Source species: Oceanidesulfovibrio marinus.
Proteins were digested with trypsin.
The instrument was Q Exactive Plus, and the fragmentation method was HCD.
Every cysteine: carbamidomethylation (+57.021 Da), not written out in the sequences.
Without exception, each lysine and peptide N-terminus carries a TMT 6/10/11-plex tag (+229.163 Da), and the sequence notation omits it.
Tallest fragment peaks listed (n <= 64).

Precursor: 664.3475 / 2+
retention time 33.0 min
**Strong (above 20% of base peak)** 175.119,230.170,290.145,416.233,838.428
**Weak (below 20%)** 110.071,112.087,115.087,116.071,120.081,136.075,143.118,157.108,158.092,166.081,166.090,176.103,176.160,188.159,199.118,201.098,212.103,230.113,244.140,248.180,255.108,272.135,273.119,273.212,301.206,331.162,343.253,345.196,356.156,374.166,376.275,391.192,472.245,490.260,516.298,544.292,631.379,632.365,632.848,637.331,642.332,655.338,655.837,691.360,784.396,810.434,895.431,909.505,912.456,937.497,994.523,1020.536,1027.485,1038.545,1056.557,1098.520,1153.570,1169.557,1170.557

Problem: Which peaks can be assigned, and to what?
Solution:
ion	m/z
y1	175.119
y2	290.145
y3	391.192
y4	490.260
y5	637.331
y6	784.396
y7	912.456
y8	1027.485
b1	301.206
b2	416.233
b3	544.292
b4	691.360
b5	838.428
b6	937.497
b7	1038.545
b8	1153.570
y1-H2O	157.108
y1-NH3	158.092
y2-H2O	272.135
y2-NH3	273.119
y3-NH3	374.166
y7-NH3	895.431
b7-H2O	1020.536
a1	273.212
a3	516.298
a5	810.434
a6	909.505
parent-H2O++	655.338
parent-NH3++	655.837
immonium R-NH3	112.087
immonium F	120.081
cleaved tag	230.170

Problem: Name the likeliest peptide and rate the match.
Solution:
1. ADQFFVTN(deam)R (99%)

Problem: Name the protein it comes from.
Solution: Small ribosomal subunit protein uS2 (rpsB, A0A6P1ZKW0), residues 87 to 95.

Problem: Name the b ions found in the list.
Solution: b1, b2, b3, b4, b5, b6, b7 and b8.

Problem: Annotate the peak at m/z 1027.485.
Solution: The identity of the m/z 1027.485 peak is y8: the last 8 residues (DQFFVTNR), charge 1+.

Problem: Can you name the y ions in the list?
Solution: y1, y2, y3, y4, y5, y6, y7 and y8.